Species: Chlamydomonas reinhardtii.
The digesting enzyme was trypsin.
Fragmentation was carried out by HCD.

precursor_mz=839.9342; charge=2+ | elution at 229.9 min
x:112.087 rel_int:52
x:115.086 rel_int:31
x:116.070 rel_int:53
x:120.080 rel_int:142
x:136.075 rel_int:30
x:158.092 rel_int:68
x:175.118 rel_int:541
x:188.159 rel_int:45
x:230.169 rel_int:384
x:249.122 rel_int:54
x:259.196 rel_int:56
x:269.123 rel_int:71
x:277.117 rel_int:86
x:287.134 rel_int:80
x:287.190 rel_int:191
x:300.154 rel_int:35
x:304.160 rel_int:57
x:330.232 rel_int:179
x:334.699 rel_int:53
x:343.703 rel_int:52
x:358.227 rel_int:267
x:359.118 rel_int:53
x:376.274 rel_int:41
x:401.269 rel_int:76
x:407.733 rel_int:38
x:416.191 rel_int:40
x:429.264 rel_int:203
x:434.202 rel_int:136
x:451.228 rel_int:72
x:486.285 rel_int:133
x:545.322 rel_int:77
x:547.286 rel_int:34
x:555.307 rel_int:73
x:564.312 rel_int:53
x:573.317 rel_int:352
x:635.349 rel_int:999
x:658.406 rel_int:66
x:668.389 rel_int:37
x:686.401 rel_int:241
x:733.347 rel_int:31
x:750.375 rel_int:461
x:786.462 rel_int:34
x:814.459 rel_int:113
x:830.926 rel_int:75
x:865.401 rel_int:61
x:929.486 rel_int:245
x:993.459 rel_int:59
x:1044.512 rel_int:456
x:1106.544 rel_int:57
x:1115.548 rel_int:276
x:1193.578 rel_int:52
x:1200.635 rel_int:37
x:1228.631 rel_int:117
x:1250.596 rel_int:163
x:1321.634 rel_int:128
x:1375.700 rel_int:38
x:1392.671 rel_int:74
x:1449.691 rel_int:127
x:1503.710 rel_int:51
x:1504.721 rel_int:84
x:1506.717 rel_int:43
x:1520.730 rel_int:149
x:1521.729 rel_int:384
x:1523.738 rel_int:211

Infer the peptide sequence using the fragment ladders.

In neutral form, the 2+ precursor at m/z 839.9342 has a mass of 1677.854 Da.

y series from the C-terminal end, starting value H2O + H+ (19.018):
y1 175.118: +156.100 = R
y2 304.160: +129.042 = E
y3 451.228: +147.068 = F
y4 564.312: +113.084 = L/I
y5 635.349: +71.037 = A
y6 750.375: +115.026 = D
y7 865.401: +115.026 = D
y8 993.459: +128.058 = Q
y9 1106.544: +113.085 = L/I
y10 1193.578: +87.034 = S
y11 1250.596: +57.018 = G
y12 1321.634: +71.038 = A
y13 1392.671: +71.037 = A
Gap from the last y ion to MH+: 286.19 = G with the terminal +229.16

b-ion series, N-terminus onward, starting at 1.007 (a proton):
b1 287.190: +286.183 = G with the terminal +229.16
b2 358.227: +71.037 = A
b3 429.264: +71.037 = A
b4 486.285: +57.021 = G
b5 573.317: +87.032 = S
b6 686.401: +113.084 = L/I
b7 814.459: +128.058 = Q
b8 929.486: +115.027 = D
b9 1044.512: +115.026 = D
b10 1115.548: +71.036 = A
b11 1228.631: +113.083 = L/I
b12 1375.700: +147.069 = F
Interval from the last b ion to the full peptide (MH+ less H2O): 285.15 = a mass that would fit E + R, or V + W

Answer: the peptide is [TMT6plex]-GAAGSLQDDALFER, with calculated mass 1677.853 Da. Telling L from I takes more than these masses.

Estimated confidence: almost certain
Marked peaks: Imm-R-NH3 (112.087), Imm-F (120.080), y1-NH3 (158.092), y1 (175.118), intact tag (230.169), int FE-CO (249.122), a1 (259.196), int FE (277.117), y2-NH3 (287.134), b1 (287.190), int DAL (300.154), y2 (304.160), a2 (330.232), b2 (358.227), int QDD (359.118), a3 (401.269), b3 (429.264), y3-NH3 (434.202), y3 (451.228), b4 (486.285), a5 (545.322), y4-NH3 (547.286), b5-H2O (555.307), y4 (564.312), b5 (573.317), y5 (635.349), a6 (658.406), b6-H2O (668.389), b6 (686.401), y6-NH3 (733.347), y6 (750.375), a7 (786.462), b7 (814.459), precursor-H2O++ (830.926), y7 (865.401), b8 (929.486), y8 (993.459), b9 (1044.512), y9 (1106.544), b10 (1115.548), y10 (1193.578), a11 (1200.635), b11 (1228.631), y11 (1250.596), y12 (1321.634), b12 (1375.700), y13 (1392.671)